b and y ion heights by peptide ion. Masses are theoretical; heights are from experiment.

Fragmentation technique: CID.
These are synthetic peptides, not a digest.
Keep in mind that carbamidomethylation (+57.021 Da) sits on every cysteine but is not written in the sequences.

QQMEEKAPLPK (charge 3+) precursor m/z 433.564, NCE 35
[
147.113 (2.1) "y1"
179.128 (0.1) "y3^2+"
227.655 (19.0) "y4^2+"
244.166 (12.4) "y2"
257.124 (2.2) "b2"
263.173 (6.5) "y5^2+"
327.221 (11.2) "y6^2+"
357.250 (2.8) "y3"
388.165 (1.2) "b3"
391.742 (86.2) "y7^2+"
423.195 (0.8) "b7^2+"
454.302 (56.2) "y4"
456.263 (63.7) "y8^2+"
517.208 (13.4) "b4"
521.784 (100.0) "y9^2+"
525.340 (68.0) "y5"
528.263 (4.0) "b9^2+"
576.790 (5.8) "b10^2+"
585.813 (4.7) "y10^2+"
646.250 (1.1) "b5"
653.434 (1.5) "y6"
774.345 (1.4) "b6"
782.477 (1.1) "y7"
845.382 (0.1) "b7"
911.520 (0.1) "y8"
942.435 (0.1) "b8"
]

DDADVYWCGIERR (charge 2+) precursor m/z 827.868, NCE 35
[
231.061 (0.1) "b2"
302.098 (1.3) "b3"
331.220 (9.5) "y2"
395.703 (0.3) "y6^2+"
417.125 (3.9) "b4"
460.263 (0.9) "y3"
488.743 (2.1) "y7^2+"
516.194 (2.6) "b5"
570.274 (5.3) "y8^2+"
573.347 (0.5) "y4"
619.809 (62.3) "y9^2+"
630.368 (1.8) "y5"
677.322 (3.6) "y10^2+"
679.257 (1.8) "b6"
712.841 (100.0) "y11^2+"
740.812 (0.4) "b12^2+"
770.354 (62.8) "y12^2+"
790.399 (1.8) "y6"
865.336 (1.3) "b7"
976.478 (1.1) "y7"
1025.367 (0.9) "b8"
1082.388 (1.5) "b9"
1139.542 (1.0) "y8"
1195.472 (0.5) "b10"
1238.610 (0.1) "y9"
1324.515 (1.6) "b11"
1353.637 (0.1) "y10"
1424.674 (0.1) "y11"
1480.616 (2.9) "b12"
]

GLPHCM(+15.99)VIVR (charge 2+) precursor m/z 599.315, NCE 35
[
175.119 (1.0) "y1"
268.166 (0.3) "b3"
274.187 (0.7) "y2"
283.131 (0.5) "b5^2+"
317.191 (0.2) "y5^2+"
356.649 (1.0) "b6^2+"
387.271 (1.4) "y3"
397.207 (0.4) "y6^2+"
405.224 (1.5) "b4"
406.183 (0.9) "b7^2+"
462.725 (0.4) "b8^2+"
465.736 (2.4) "y7^2+"
486.340 (1.5) "y4"
512.259 (0.9) "b9^2+"
514.262 (100.0) "y8^2+"
565.255 (1.4) "b5"
633.375 (1.1) "y5"
712.291 (0.5) "b6"
793.406 (6.3) "y6"
811.359 (1.1) "b7"
924.443 (1.3) "b8"
930.465 (1.8) "y7"
1023.511 (2.5) "b9"
1027.518 (1.9) "y8"
]

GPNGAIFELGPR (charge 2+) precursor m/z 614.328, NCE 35
[
175.119 (0.5) "y1"
269.124 (3.3) "b3"
272.172 (7.8) "y2"
326.146 (2.6) "b4"
329.193 (27.6) "y3"
397.183 (7.5) "b5"
416.240 (0.3) "y7^2+"
442.277 (20.5) "y4"
451.758 (0.1) "y8^2+"
480.269 (0.5) "y9^2+"
510.267 (22.1) "b6"
571.320 (23.7) "y5"
585.817 (3.9) "y11^2+"
657.336 (5.7) "b7"
718.388 (100.0) "y6"
786.378 (6.5) "b8"
831.472 (76.1) "y7"
899.462 (14.2) "b9"
902.509 (13.6) "y8"
956.484 (5.8) "b10"
959.531 (23.5) "y9"
1053.536 (0.4) "b11"
1073.574 (8.8) "y10"
]

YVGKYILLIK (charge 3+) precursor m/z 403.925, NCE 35
[
147.113 (2.2) "y1"
187.144 (1.3) "y3^2+"
224.631 (0.2) "b4^2+"
243.686 (3.1) "y4^2+"
260.197 (3.4) "y2"
263.139 (21.7) "b2"
300.228 (1.4) "y5^2+"
306.163 (0.6) "b5^2+"
320.160 (0.2) "b3"
362.705 (3.6) "b6^2+"
373.281 (14.1) "y3"
381.760 (2.1) "y6^2+"
419.247 (2.1) "b7^2+"
445.807 (0.4) "y7^2+"
448.255 (1.3) "b4"
474.318 (100.0) "y8^2+"
486.365 (16.4) "y4"
523.852 (16.5) "y9^2+"
532.331 (0.2) "b9^2+"
599.449 (1.9) "y5"
611.319 (1.5) "b5"
724.403 (4.3) "b6"
762.512 (6.1) "y6"
837.487 (1.2) "b7"
947.629 (0.1) "y8"
950.571 (0.7) "b8"
]

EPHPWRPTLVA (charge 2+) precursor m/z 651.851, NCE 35
[
189.123 (0.2) "y2"
227.103 (0.1) "b2"
302.207 (0.3) "y3"
364.162 (2.0) "b3"
403.255 (0.1) "y4"
461.214 (0.2) "b4"
470.274 (6.5) "y8^2+"
500.308 (1.8) "y5"
501.251 (0.2) "b8^2+"
538.804 (100.0) "y9^2+"
557.793 (1.2) "b9^2+"
587.330 (19.8) "y10^2+"
607.327 (5.0) "b10^2+"
647.294 (0.1) "b5"
656.409 (1.4) "y6"
803.395 (0.5) "b6"
842.488 (3.3) "y7"
900.448 (0.1) "b7"
939.541 (18.7) "y8"
1001.495 (0.1) "b8"
1076.600 (0.5) "y9"
1114.579 (0.1) "b9"
1173.653 (0.1) "y10"
1213.648 (0.1) "b10"
]